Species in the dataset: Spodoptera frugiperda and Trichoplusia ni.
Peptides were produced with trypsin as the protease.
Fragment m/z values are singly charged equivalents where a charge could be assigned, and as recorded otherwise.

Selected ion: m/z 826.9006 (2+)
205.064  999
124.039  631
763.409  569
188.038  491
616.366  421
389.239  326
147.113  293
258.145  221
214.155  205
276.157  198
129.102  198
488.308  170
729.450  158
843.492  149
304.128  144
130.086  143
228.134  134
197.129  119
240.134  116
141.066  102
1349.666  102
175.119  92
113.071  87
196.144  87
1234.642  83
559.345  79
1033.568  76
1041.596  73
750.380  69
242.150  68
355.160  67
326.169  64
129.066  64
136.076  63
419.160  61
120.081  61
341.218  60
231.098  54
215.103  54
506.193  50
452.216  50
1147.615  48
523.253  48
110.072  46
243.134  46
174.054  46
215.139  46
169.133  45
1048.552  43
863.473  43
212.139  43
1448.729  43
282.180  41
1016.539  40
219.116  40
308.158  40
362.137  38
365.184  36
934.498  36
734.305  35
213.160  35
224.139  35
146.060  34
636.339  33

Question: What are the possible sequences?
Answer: GM[Oxidation]VDSNW[Trp->Kynurenin]NIGAVLEK
Confidence: highly likely, 90%

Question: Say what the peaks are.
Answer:
* 129.066 = internal GA
* 129.102 = y1-H2O
* 130.086 = y1-NH3
* 141.066 = b2-CH4SO
* 147.113 = y1
* 205.064 = b2
* 213.160 = internal VL
* 215.103 = internal VD
* 215.139 = internal LE-CO
* 228.134 = internal NI
* 240.134 = b3-CH4SO
* 242.150 = internal IGA
* 243.134 = internal LE
* 258.145 = y2-H2O
* 276.157 = y2
* 341.218 = internal IGAV
* 355.160 = b4-CH4SO
* 362.137 = internal M[Oxidation]VD
* 389.239 = y3
* 419.160 = b4
* 488.308 = y4
* 506.193 = b5
* 559.345 = y5
* 616.366 = y6
* 729.450 = y7
* 843.492 = y8
* 1016.539 = y9-NH3
* 1033.568 = y9
* 1147.615 = y10
* 1234.642 = y11
* 1349.666 = y12
* 1448.729 = y13

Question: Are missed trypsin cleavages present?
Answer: The peptide contains none.

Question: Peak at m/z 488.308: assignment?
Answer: m/z 488.308: y4, the last 4 residues (VLEK), charge 1+.

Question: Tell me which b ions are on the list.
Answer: b2, b4 and b5.